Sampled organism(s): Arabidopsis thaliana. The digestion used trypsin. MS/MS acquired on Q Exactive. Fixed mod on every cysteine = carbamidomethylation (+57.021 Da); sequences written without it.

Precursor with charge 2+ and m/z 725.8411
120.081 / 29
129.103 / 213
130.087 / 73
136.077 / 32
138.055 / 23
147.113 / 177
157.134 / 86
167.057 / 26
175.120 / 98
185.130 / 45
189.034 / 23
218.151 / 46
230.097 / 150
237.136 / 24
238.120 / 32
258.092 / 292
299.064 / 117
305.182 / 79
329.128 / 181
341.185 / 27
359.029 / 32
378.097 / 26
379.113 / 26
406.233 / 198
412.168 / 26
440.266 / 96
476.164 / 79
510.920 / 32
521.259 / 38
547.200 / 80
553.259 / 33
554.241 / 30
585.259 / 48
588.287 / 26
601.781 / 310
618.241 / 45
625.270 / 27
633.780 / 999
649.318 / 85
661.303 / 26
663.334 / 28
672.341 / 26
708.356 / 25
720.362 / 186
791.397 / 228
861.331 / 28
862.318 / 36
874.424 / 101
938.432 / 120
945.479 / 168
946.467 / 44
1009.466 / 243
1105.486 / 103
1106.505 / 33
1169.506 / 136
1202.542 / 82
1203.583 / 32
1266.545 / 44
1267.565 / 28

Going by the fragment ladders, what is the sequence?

The precursor, m/z 725.8411 with charge state 2+, has neutral mass 1449.668 Da.

y ions in order from the C-terminus, measured from water plus a proton (19.018):
y1 147.113: +128.095 = K
y2 218.151: +71.038 = A
y3 305.182: +87.031 = S
y4 406.233: +101.051 = T
y5 521.259: +115.026 = D
y6 649.318: +128.059 = Q
y7 720.362: +71.044 = A
y8 791.397: +71.035 = A
y9 938.432: +147.035 = M(+15.99)
y10 1009.466: +71.034 = A
y11 1169.506: +160.040 = C(+57.02)
y12 1266.545: +97.039 = P
MH+ minus the last y ion: 184.13 = a gap (could be A + L/I, in either order)

Partial sequence: (184.13 Da)PCAM[+15.9949]AAQDTSAK.

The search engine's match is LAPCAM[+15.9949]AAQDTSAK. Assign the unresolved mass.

184.13: LA, 184.121 by calculation
The whole peptide comes to 1449.659 Da, against 1449.668 measured.

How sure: 99%
Fragment assignments: 633.780 is y12++ | 601.781 is y12-CH4SO++ | 258.092 is internal PC | 1009.466 is y10 | 791.397 is y8 | 129.103 is y1-H2O | 406.233 is y4 | 720.362 is y7 | 329.128 is internal APC | 147.113 is y1 | 230.097 is internal PC-CO | 1169.506 is y11 | 938.432 is y9 | 157.134 is a2 | 649.318 is y6 | 547.200 is internal PCAM[+15.9949]A | 305.182 is y3 | 476.164 is internal PCAM[+15.9949] | 130.087 is y1-NH3 | 585.259 is y11++ | 218.151 is y2 | 618.241 is internal PCAM[+15.9949]AA | 185.130 is b2 | 1266.545 is y12 | 521.259 is y5 | 625.270 is y12-NH3++ | 379.113 is internal CAM[+15.9949]